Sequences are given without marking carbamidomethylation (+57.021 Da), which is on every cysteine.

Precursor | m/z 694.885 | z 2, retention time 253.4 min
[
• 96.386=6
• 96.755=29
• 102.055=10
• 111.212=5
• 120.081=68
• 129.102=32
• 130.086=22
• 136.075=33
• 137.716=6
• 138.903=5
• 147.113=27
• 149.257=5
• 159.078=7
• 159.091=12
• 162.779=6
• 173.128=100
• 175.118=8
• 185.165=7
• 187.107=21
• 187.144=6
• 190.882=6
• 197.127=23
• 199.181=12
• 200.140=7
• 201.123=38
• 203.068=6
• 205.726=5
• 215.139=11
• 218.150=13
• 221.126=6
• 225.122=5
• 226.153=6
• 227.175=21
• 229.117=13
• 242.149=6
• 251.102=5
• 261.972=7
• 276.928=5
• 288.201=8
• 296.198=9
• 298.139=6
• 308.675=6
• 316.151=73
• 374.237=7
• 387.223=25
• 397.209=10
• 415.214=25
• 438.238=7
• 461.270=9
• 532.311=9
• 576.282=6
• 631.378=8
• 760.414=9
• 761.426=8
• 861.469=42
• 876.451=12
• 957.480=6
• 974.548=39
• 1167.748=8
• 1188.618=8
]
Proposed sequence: SLDVLTEVASGVAK - almost certain, 99%
Formula: C60H105N15O22
Calculated mass: 1387.7559 Da
Explained intensity: 60%
Backbone bonds with an ion: 11 of 13
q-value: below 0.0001
Measured neutral mass: 1387.755 Da
Order not fixed by the main ion series: S1-L2, G11-V12
What each peak is: 147.11 y1; 218.15 y2; 374.24 y4; 461.27 y5; 532.31 y6; 631.38 y7; 760.41 y8; 861.47 y9; 974.55 y10; 201.12 b2; 316.15 b3; 415.21 b4; 129.10 y1-H2O; 130.09 y1-NH3; 200.14 y2-H2O; 298.14 b3-H2O; 397.21 b4-H2O; 173.13 a2; 387.22 a4; 159.08 AS internal; 187.14 LT-CO internal; 197.13 LT-H2O internal; 215.14 LT internal; 229.12 LD internal; 102.06 Imm-E

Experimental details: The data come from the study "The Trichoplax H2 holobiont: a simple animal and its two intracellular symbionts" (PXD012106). The biological source of the sample is Trichoplax sp. H2. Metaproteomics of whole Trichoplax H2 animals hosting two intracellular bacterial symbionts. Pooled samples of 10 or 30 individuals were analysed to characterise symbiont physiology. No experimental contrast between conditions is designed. Recorded for this sample: material: whole animals. Proteolysis: trypsin. Note that the data were acquired on Q Exactive with HCD fragmentation.